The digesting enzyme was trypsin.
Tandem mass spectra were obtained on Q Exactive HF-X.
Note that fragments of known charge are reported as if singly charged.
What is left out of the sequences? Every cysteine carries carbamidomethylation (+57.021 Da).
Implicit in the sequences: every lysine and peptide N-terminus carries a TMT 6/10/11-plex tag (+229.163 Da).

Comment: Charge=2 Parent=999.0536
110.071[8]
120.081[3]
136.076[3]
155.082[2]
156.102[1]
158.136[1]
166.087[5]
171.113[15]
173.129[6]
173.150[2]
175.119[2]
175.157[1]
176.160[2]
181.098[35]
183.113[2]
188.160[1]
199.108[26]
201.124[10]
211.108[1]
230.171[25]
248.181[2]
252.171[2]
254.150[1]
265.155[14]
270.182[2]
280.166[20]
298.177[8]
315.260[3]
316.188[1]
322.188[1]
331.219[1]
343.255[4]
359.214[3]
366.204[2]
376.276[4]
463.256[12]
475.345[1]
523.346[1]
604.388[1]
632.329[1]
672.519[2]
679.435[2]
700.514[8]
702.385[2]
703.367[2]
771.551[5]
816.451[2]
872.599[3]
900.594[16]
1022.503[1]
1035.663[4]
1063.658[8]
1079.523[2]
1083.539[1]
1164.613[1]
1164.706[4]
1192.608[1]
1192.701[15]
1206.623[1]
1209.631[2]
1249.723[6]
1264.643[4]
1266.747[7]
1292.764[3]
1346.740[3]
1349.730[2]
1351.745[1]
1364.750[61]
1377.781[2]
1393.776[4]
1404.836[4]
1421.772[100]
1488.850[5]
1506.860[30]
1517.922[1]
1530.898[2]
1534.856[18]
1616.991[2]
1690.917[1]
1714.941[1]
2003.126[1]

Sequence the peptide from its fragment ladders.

Converting the precursor at m/z 999.0536 (2+) to neutral mass gives 1996.093 Da.

Stepping through the y ions from the C-terminus, beginning from water plus a proton (19.018):
y1 166.087: +147.069 = F
y2 265.155: +99.068 = V
y3 366.204: +101.049 = T
y4 463.256: +97.052 = P
Delta (MH+ - last y): 1533.84 = a gap (residues unknown)

b series, read from the N-terminus, starting from a proton (1.007):
b1 343.255: +342.248 = L/I with the terminal +229.16
b2 700.514: +357.259 = K(+229.16)
b3 771.551: +71.037 = A
b4 900.594: +129.043 = E
b5 1063.658: +163.064 = Y
b6 1192.701: +129.043 = E
b7 1249.723: +57.022 = G
b8 1364.750: +115.027 = D
b9 1421.772: +57.022 = G
b10 1534.856: +113.084 = L/I

The peptide in the match is IKAEYEGDGIPTVF, at 1996.092 Da by calculation. The steps do not tell L from I, so the letters chosen there are not shown by the ladders.

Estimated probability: 99%
Matched peaks:
  120.081 imm F
  136.076 imm Y
  166.087 y1+
  171.113 internal GI
  173.129 internal TV-CO
  181.098 internal PT-H2O
  183.113 internal TV-H2O
  199.108 internal PT
  201.124 internal TV
  230.171 whole tag
  265.155 y2+
  280.166 internal PTV-H2O
  298.177 internal PTV
  315.260 a1+
  343.255 b1+
  366.204 y3+
  463.256 y4+
  672.519 a2+
  700.514 b2+
  702.385 b9-H2O++
  771.551 b3+
  816.451 b11++
  872.599 a4+
  900.594 b4+
  1035.663 a5+
  1063.658 b5+
  1164.706 a6+
  1192.701 b6+
  1249.723 b7+
  1346.740 b8-H2O+
  1364.750 b8+
  1393.776 a9+
  1421.772 b9+
  1506.860 a10+
  1534.856 b10+
  1714.941 b12-H2O+